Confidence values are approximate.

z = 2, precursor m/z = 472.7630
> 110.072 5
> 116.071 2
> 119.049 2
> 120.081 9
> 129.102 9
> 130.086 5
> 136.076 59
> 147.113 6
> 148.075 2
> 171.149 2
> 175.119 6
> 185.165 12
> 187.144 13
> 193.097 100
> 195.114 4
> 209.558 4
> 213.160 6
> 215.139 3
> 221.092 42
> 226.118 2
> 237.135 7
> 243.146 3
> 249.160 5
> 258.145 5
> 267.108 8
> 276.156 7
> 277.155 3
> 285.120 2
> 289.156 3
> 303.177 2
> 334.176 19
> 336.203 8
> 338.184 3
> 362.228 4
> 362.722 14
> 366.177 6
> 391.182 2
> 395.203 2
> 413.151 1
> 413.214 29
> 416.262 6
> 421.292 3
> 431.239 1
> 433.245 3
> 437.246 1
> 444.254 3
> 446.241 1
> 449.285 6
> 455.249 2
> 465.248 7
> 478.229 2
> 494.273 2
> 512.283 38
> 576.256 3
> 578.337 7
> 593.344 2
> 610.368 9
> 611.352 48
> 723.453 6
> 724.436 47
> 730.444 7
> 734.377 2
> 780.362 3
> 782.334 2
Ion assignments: y1 (147.11), y2 (276.16), y3 (413.21), y4 (512.28), y5 (611.35), y6 (724.44), y6++ (362.72), y7++ (444.25), b2 (221.09), b3 (334.18), b4 (433.25), y1-H2O (129.10), y1-NH3 (130.09), y2-H2O (258.15), y3-H2O (395.20), y4-H2O (494.27), y5-H2O (593.34), a2 (193.10), internal-LV-CO (185.17), internal-LV (213.16), internal-VH (237.14), internal-YL-CO (249.16), internal-HE (267.11), internal-YL (277.16), internal-VVH (336.20), internal-VHE (366.18), internal-LVVH (449.29), internal-VVHE (465.25), immonium H (110.07), immonium Y (136.08)
Call: GYLVVHEK
Probability correct: 0.99
Elemental formula: C44H69N11O12
Theoretical neutral mass: 943.5127 Da
Mass error: -1.3 ppm
Backbone bonds with an ion: 7 of 7
From protein: Co-chaperonin GroES (groES, A0A3Q8CCI8)
Taxon: Liquorilactobacillus hordei
Residues the ladder does not order: none

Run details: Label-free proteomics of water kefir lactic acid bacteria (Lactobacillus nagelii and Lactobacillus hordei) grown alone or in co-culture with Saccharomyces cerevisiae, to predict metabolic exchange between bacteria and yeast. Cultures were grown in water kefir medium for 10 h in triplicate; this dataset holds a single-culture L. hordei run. Proteins were cut into peptides with trypsin. Acquisition: HCD on Q Exactive HF.